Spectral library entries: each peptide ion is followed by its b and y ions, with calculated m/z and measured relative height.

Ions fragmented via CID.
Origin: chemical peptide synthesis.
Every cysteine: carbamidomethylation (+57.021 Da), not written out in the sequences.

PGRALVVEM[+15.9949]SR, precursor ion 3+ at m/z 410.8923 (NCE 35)
  538.23 | 100 y4
  594.37 | 86 b6
  297.69 | 73 b6^2
  347.22 | 62 b7^2
  637.30 | 58 y5
  319.15 | 51 y5^2
  495.30 | 25 b5
  248.16 | 19 b5^2
  567.31 | 16 y10^2
  693.44 | 14 b7
  262.15 | 12 y2
  269.62 | 7 y4^2
  485.26 | 6 b9^2
  368.69 | 6 y6^2
  175.12 | 4 y1
  736.37 | 4 y6
  311.18 | 3 b3
  382.22 | 3 b4
  528.78 | 2 b10^2
  205.10 | 1 y3^2
  822.48 | 1 b8
  155.08 | 1 b2
  460.75 | 1 y8^2
  849.45 | 1 y7
  156.09 | 1 b3^2
  920.49 | 1 y8
  191.61 | 1 b4^2

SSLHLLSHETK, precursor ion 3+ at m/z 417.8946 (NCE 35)
  539.31 | 100 y9^2
  482.76 | 68 y8^2
  582.82 | 32 y10^2
  502.76 | 30 b9^2
  248.16 | 21 y2
  601.29 | 18 y5
  175.07 | 10 b2
  714.38 | 9 y6
  553.29 | 9 b10^2
  147.11 | 9 y1
  827.46 | 9 y7
  514.26 | 7 y4
  257.63 | 7 y4^2
  438.24 | 6 b8^2
  301.15 | 6 y5^2
  377.20 | 6 y3
  538.30 | 5 b5
  357.69 | 5 y6^2
  425.21 | 5 b4
  651.38 | 4 b6
  326.19 | 3 b6^2
  738.41 | 2 b7
  369.71 | 1 b7^2
  213.11 | 1 b4^2
  288.16 | 1 b3
  875.47 | 1 b8
  269.65 | 1 b5^2
  964.52 | 1 y8
  414.23 | 1 y7^2
  124.58 | 1 y2^2
  189.11 | 1 y3^2
  1004.52 | 1 b9

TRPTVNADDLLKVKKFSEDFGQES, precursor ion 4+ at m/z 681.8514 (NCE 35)
  830.77 | 100 b22^3
  638.70 | 73 b17^3
  720.05 | 31 b19^3
  651.30 | 23 y11^2
  609.69 | 18 b16^3
  769.08 | 17 b20^3
  957.54 | 14 b17^2
  669.37 | 9 b6
  757.05 | 6 y20^3
  776.45 | 5 b14^2
  788.08 | 5 b21^3
  555.32 | 5 b5
  712.40 | 4 b13^2
  567.24 | 4 y5
  724.03 | 4 y19^3
  970.46 | 4 b9
  855.43 | 4 b8
  821.43 | 3 y14^2
  560.66 | 3 b15^3
  542.28 | 3 b10^2
  370.71 | 3 b7^2
  587.26 | 3 y10^2
  877.97 | 3 y15^2
  585.65 | 3 y15^3
  935.48 | 2 y16^2
  456.26 | 2 b4
  764.89 | 2 y13^2
  898.34 | 2 y8
  740.40 | 2 b7
  790.73 | 2 y21^3
  485.73 | 2 b9^2
  1028.52 | 2 y18^2
  1079.58 | 1 b19^2
  993.00 | 1 y17^2
  428.22 | 1 b8^2
  235.09 | 1 y2
  335.19 | 1 b6^2
  510.26 | 1 y13^3
  1196.63 | 1 b11
  686.01 | 1 y18^3
  442.25 | 1 b12^3
  258.16 | 1 b2
  1085.54 | 1 y19^2
  355.21 | 1 b3
  1181.62 | 1 b21^2
  475.27 | 1 b13^3
  1083.54 | 1 b10
  434.54 | 1 y11^3
  467.56 | 1 y12^3
  1045.41 | 1 y9
  278.17 | 1 b5^2
  363.15 | 1 y3
  517.97 | 1 b14^3
  1173.51 | 1 y10
  1324.72 | 1 b12
  1423.79 | 1 b13
  1135.07 | 1 y20^2
  1245.65 | 1 b22^2
  1301.60 | 1 y11
  1528.76 | 1 y13
  682.27 | 1 y6

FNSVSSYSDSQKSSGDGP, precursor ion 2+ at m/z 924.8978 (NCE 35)
  838.86 | 100 b16^2
  1064.45 | 54 y11
  1401.58 | 45 y14
  872.38 | 37 b8
  867.37 | 34 b17^2
  862.39 | 31 y9
  647.30 | 26 y7
  1227.51 | 25 y12
  1314.54 | 23 y13
  794.34 | 22 y16^2
  977.42 | 21 y10
  785.35 | 20 b7
  1330.59 | 19 b12
  1504.66 | 16 b14
  775.36 | 13 y8
  987.41 | 10 b9
  1417.62 | 10 b13
  1202.50 | 9 b11
  622.28 | 7 b6
  519.20 | 7 y6
  1676.70 | 7 b16
  448.22 | 6 b4
  432.17 | 6 y5
  701.29 | 6 y14^2
  851.36 | 5 y17^2
  750.83 | 5 y15^2
  752.83 | 5 b14^2
  781.34 | 5 b15^2
  489.21 | 4 y10^2
  535.25 | 4 b5
  1500.64 | 4 y15
  709.32 | 4 b13^2
  1074.44 | 4 b10
  1561.68 | 4 b15
  614.26 | 3 y12^2
  1587.68 | 3 y16
  345.14 | 3 y4
  349.15 | 3 b3
  1733.72 | 2 b17
  262.12 | 1 b2
  657.78 | 1 y13^2
  665.80 | 1 b12^2
  288.12 | 1 y3

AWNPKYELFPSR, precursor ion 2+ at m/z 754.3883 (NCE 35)
  1136.61 | 100 y9
  911.46 | 62 y7
  625.83 | 50 y10^2
  568.81 | 45 y9^2
  506.27 | 25 y4
  619.36 | 24 y5
  359.20 | 23 y3
  748.40 | 19 y6
  520.28 | 17 y8^2
  1250.65 | 12 y10
  258.12 | 11 b2
  1149.57 | 9 b9
  1039.56 | 9 y8
  889.42 | 7 b7
  372.17 | 7 b3
  1002.50 | 6 b8
  718.87 | 5 y11^2
  469.22 | 2 b4
  760.38 | 1 b6
  1333.66 | 1 b11
  597.31 | 1 b5
  667.33 | 1 b11^2
  262.15 | 1 y2
  575.29 | 1 b9^2
  501.76 | 1 b8^2
  445.21 | 1 b7^2
  1246.63 | 1 b10
  456.23 | 1 y7^2

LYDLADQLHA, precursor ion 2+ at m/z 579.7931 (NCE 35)
  882.43 | 100 y8
  654.32 | 61 y6
  392.18 | 43 b3
  535.27 | 32 b9^2
  767.40 | 27 y7
  277.15 | 25 b2
  505.27 | 20 b4
  468.26 | 11 y4
  227.11 | 8 y2
  691.33 | 8 b6
  340.20 | 7 y3
  523.25 | 6 y9^2
  932.47 | 5 b8
  819.39 | 5 b7
  1045.49 | 4 y9
  441.72 | 2 y8^2
  583.28 | 1 y5
  1069.53 | 1 b9
  384.21 | 1 y7^2

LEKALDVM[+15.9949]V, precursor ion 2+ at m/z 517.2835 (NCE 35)
  458.74 | 100 b8^2
  555.35 | 46 b5
  769.45 | 40 b7
  265.12 | 31 y2
  479.22 | 28 y4
  791.43 | 28 y7
  670.38 | 21 b6
  364.19 | 16 y3
  916.48 | 14 b8
  243.13 | 12 b2
  663.34 | 11 y6
  371.23 | 7 b3
  442.27 | 5 b4
  592.30 | 4 y5
  385.23 | 3 b7^2
  920.48 | 3 y8
  396.22 | 1 y7^2
  278.18 | 1 b5^2
  335.69 | 1 b6^2
  221.64 | 1 b4^2

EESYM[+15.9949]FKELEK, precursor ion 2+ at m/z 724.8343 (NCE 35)
  595.79 | 100 y9^2
  660.31 | 24 y10^2
  793.45 | 22 y6
  1302.56 | 18 b10
  940.48 | 16 y7
  518.28 | 14 y4
  389.24 | 12 y3
  646.38 | 12 y5
  1190.58 | 12 y9
  651.78 | 11 b10^2
  1173.51 | 8 b9
  1060.43 | 7 b8
  552.28 | 7 y8^2
  1103.54 | 7 y8
  470.74 | 5 y7^2
  276.16 | 5 y2
  656.22 | 3 b5
  931.39 | 3 b7
  259.09 | 3 b2
  803.29 | 2 b6
  509.19 | 2 b4
  346.12 | 2 b3
  397.23 | 1 y6^2
  530.72 | 1 b8^2
  466.20 | 1 b7^2